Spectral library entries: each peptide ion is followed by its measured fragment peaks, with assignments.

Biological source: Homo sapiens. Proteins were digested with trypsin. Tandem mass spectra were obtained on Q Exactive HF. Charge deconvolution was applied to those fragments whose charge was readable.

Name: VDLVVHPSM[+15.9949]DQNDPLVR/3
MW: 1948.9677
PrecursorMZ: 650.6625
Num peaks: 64
147.113 9
155.082 4
159.076 6
166.060 4
169.097 13
173.128 22
175.119 33 y1
183.148 5
185.092 6
185.164 6
187.070 4
187.108 21 a2
197.129 4
200.103 5
200.139 12
201.123 23
209.140 7
213.159 7
215.102 24 b2
215.140 11
229.118 12
235.119 10
237.134 15
244.094 5
244.165 12
245.113 6
246.156 5
274.187 5 y2
282.182 4
288.204 4
294.181 10
314.209 7
328.185 22 b3
336.201 9 internal VVH
400.580 4
402.245 4
406.213 4
413.736 5
427.260 5 b4
449.288 6 internal LVVH
451.266 5
484.248 6
484.324 100 y4
550.810 6
560.276 5
680.821 5
713.388 7 y6
720.380 7
745.373 10
751.394 7
760.372 5
780.402 7
824.424 6 y7-NH3
841.433 6
858.454 9
888.453 25
987.518 7
1027.398 4
1057.546 5
1072.582 5
1223.587 39
1287.597 12 y11
1288.580 7
1313.648 4
How sure: 99%

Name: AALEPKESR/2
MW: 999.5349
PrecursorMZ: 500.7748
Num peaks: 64
146.059 2
147.112 3
157.133 12 internal AL-CO
158.092 5 y1-NH3
173.092 2
174.056 2
175.119 17 y1
181.136 1
183.149 9
185.092 5
185.128 9 internal AL
186.088 2
197.129 3
201.087 3
209.094 1
211.143 13
215.139 25 internal LE-CO
218.193 7
225.099 1
231.113 2
235.105 2
240.097 3
243.134 27 internal LE
246.030 1
249.125 2
256.165 16 b3
269.124 3
272.125 2
272.172 5
286.151 9
296.160 3 internal ALE-H2O
303.177 41
304.501 2
314.170 8 internal ALE
329.004 2
340.181 2
356.215 8
367.199 2 b4-H2O
380.156 2
385.207 7 b4
397.184 2
415.194 2
432.220 18
464.182 2
486.229 4
503.257 59
560.295 4
597.331 4
599.315 5 y5-NH3
616.340 100 y5
659.377 2
661.343 2
726.373 6
727.371 21 y6-H2O
745.384 95 y6
790.380 3
839.456 5
840.471 1
842.399 1
858.469 26 y7
859.459 8
903.452 2
929.501 3 y8
930.523 2
How sure: 99%

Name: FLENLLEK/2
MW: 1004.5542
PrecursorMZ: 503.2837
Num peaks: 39
147.112 23 y1
171.091 8
175.118 13
183.112 6
186.086 8
187.106 6
199.181 6
200.138 9 internal NL-CO
201.123 13
207.151 5
218.429 32
228.133 10 internal NL
233.164 100 a2
243.133 10 internal LE
244.092 24 internal EN
246.156 7
258.144 19 y2-H2O
261.157 14 b2
276.154 16 y2
299.061 21
311.169 11
334.150 7
339.165 20 internal LEN-H2O
341.217 11 internal NLL
344.973 8
351.991 6
357.175 50 internal LEN
389.238 21 y3
452.251 8
470.255 12 internal LENL
474.254 7
616.362 15 y5
638.398 7
714.429 10
728.381 7 y6-NH3
745.406 62 y6
761.322 6
858.488 26 y7
891.512 7
How sure: 99%

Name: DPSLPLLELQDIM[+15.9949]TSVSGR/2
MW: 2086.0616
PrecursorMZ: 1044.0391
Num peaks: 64
175.119 7 y1
183.149 17 internal LP-CO
185.092 9 a2
195.076 7 b2-H2O
201.088 4
211.144 27 internal LP
213.087 13 b2
232.140 4 y2
243.134 4 internal LE
262.151 6
264.097 8
280.165 4
282.108 83 b3-H2O
300.118 42 b3
319.172 10 y3
324.228 12 internal LPL
326.171 3
367.196 4
377.182 8
385.208 4 a4
395.192 25 b4-H2O
413.203 7 b4
418.242 3 y4
439.257 7
453.271 18 internal PLLE
505.269 6 y5
566.351 5 internal PLLEL
606.322 8 y6
623.333 4 b6
633.294 18
689.350 6
732.357 10
753.359 7 y7
758.379 13
802.440 13 y8-CH4SO
803.421 6
809.436 7
866.444 12 y8
887.411 6
890.429 10
917.465 14 y9-CH4SO
981.457 15 y9
986.479 7
1019.466 7
1028.500 4
1109.526 10 y10
1110.512 5
1158.613 25 y11-CH4SO
1160.587 3
1182.526 6
1222.610 19 y11
1287.658 28 y12-CH4SO
1340.588 7
1351.656 23 y12
1400.741 10 y13-CH4SO
1401.723 6
1441.627 9
1464.726 8 y13
1466.736 5
1513.810 4
1554.720 7
1610.872 100 y15-CH4SO
1674.857 8
1674.874 52 y15
How sure: 99%